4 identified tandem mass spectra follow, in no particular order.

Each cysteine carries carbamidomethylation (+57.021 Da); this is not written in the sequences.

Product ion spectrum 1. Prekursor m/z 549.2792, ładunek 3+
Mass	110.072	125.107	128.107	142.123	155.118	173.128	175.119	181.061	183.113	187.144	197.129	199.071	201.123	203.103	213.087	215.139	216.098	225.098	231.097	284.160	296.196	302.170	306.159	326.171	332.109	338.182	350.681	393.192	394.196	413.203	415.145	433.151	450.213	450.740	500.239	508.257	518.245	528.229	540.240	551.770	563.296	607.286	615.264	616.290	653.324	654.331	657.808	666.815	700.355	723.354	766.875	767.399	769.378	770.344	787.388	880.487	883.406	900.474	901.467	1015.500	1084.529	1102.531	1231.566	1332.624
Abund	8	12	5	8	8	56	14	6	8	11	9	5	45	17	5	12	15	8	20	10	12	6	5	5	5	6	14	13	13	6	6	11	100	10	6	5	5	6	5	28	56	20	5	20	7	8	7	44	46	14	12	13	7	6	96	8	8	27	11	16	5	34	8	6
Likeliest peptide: LSLTQ(deam)SDISHIGSMR
Reliability: secure
Mods: deamidation on Q5 | Precursor mass error: +1.0 ppm | Bonds covered: 14 of 14 | Protein's organism: Homo sapiens
Marked peaks: 110.072: imm H, 173.128: a2+, 175.119: y1+, 183.113: b2-H2O+, 187.144: internal LT-CO, 197.129: internal LT-H2O, 201.123: b2+, 203.103: internal TQ(deam)-CO, 213.087: internal TQ(deam)-H2O, 215.139: internal LT, 225.098: internal SH, 231.097: internal TQ(deam), 284.160: internal SLT-H2O, 296.196: b3-H2O+, 302.170: internal SLT, 306.159: y2+, 332.109: internal Q(deam)SD, 338.182: internal ISH, 350.681: y6++, 393.192: y3+, 394.196: y7++, 450.213: y4+, 450.740: y8++, 508.257: y9++, 551.770: y10++, 563.296: y5+, 607.286: y11-H2O++, 616.290: y11++, 657.808: y12-H2O++, 666.815: y12++, 700.355: y6+, 723.354: y13++, 766.875: y14++, 769.378: y7-H2O+, 787.388: y7+, 900.474: y8+, 1015.500: y9+, 1084.529: y10-H2O+, 1102.531: y10+, 1231.566: y11+, 1332.624: y12+

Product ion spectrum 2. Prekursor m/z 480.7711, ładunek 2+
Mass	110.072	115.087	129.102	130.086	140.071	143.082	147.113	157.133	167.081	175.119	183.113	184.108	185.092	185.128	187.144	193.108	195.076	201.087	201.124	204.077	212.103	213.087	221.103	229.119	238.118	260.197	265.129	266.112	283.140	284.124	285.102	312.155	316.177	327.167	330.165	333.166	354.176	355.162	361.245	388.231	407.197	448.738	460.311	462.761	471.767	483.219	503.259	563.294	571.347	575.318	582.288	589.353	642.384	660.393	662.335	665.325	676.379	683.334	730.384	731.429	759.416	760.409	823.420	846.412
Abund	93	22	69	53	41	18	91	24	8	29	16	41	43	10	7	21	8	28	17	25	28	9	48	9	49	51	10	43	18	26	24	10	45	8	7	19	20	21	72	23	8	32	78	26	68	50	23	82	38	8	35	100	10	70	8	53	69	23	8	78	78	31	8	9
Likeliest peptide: QTAAQ(deam)VTLK
Reliability: secure
Mods: deamidation on Q5 | Precursor mass error: -1.2 ppm | Bonds covered: 7 of 8 | Protein's organism: Homo sapiens
Marked peaks: 115.087: internal AA-CO, 129.102: y1-H2O+, 130.086: y1-NH3+, 143.082: internal AA, 147.113: y1+, 183.113: internal VT-H2O, 201.087: internal AQ(deam), 201.124: internal VT, 212.103: b2-H2O+, 213.087: b2-NH3+, 229.119: internal Q(deam)V, 260.197: y2+, 283.140: b3-H2O+, 284.124: b3-NH3+, 312.155: internal Q(deam)VT-H2O, 330.165: internal Q(deam)VT, 354.176: b4-H2O+, 355.162: b4-NH3+, 361.245: y3+, 460.311: y4+, 471.767: prec-H2O++, 483.219: b5-H2O+, 571.347: y5-H2O+, 582.288: b6-H2O+, 589.353: y5+, 642.384: y6-H2O+, 660.393: y6+, 683.334: b7-H2O+, 731.429: y7+

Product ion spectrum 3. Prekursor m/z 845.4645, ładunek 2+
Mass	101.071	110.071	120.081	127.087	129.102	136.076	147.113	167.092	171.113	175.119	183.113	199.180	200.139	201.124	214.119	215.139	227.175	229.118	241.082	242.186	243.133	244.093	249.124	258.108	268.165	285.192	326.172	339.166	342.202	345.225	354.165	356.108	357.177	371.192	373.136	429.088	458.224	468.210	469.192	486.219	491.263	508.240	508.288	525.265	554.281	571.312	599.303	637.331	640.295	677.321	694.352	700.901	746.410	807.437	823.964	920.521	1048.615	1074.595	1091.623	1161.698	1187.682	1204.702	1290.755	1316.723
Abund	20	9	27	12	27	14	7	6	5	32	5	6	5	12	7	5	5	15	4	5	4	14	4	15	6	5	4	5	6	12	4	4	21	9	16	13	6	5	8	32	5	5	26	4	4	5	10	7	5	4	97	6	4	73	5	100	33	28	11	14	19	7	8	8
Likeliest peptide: LDQELK(carb)LIGEYGLR
Reliability: secure
Mods: carbamylation on K6 | Precursor mass error: +2.8 ppm | Bonds covered: 11 of 13 | Protein's organism: Homo sapiens
Marked peaks: 101.071: imm Q, 136.076: imm Y, 171.113: internal IG, 175.119: y1+, 199.180: internal LI-CO, 201.124: a2+, 215.139: internal EL-CO, 227.175: internal LI, 229.118: b2+, 243.133: internal EL, 244.093: internal DQ, 258.108: internal QE, 285.192: internal LK(carb), 339.166: b3-H2O+, 345.225: y3+, 357.177: b3+, 371.192: internal QEL, 373.136: internal DQE, 458.224: a4+, 468.210: b4-H2O+, 469.192: b4-NH3+, 486.219: b4+, 491.263: y4-NH3+, 508.288: y4+, 571.312: a5+, 599.303: b5+, 637.331: y5+, 677.321: y6-NH3+, 694.352: y6+, 807.437: y7+, 920.521: y8+, 1074.595: y9-NH3+, 1091.623: y9+, 1187.682: y10-NH3+, 1204.702: y10+, 1316.723: y11-NH3+

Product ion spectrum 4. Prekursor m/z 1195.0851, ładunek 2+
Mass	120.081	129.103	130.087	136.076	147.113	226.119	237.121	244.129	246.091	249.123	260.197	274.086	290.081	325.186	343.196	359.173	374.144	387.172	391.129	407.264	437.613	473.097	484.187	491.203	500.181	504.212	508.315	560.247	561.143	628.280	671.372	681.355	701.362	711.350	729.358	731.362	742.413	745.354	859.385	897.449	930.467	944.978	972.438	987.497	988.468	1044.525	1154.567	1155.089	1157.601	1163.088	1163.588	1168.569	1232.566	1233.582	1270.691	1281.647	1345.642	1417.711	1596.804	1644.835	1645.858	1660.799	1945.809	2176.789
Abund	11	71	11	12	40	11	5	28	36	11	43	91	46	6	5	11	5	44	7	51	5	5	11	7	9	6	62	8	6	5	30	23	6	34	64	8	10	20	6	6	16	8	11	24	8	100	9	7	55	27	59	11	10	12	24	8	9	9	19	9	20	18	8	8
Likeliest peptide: (carb)-N(deam)MLDKVNEMIIGGGMAYTFLK
Reliability: secure
Mods: carbamylation on the N-terminus and deamidation on N1 | Precursor mass error: +1.2 ppm | Bonds covered: 15 of 20 | Protein's organism: Homo sapiens
Marked peaks: 120.081: imm F, 129.103: y1-H2O+, 130.087: y1-NH3+, 136.076: imm Y, 147.113: y1+, 244.129: internal DK, 246.091: internal GGM, 249.123: internal TF, 260.197: y2+, 290.081: b2+, 343.196: internal DKV, 407.264: y3+, 500.181: b4-H2O+, 508.315: y4+, 628.280: b5-H2O+, 671.372: y5+, 701.362: y13++, 742.413: y6+, 745.354: b6+, 859.385: b7+, 930.467: y8+, 987.497: y9+, 1044.525: y10+, 1157.601: y11+, 1232.566: b10+, 1270.691: y12+, 1345.642: b11+, 1644.835: y15+

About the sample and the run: Sample origin: Homo sapiens. Protease used: trypsin. Fragmentation was done with HCD.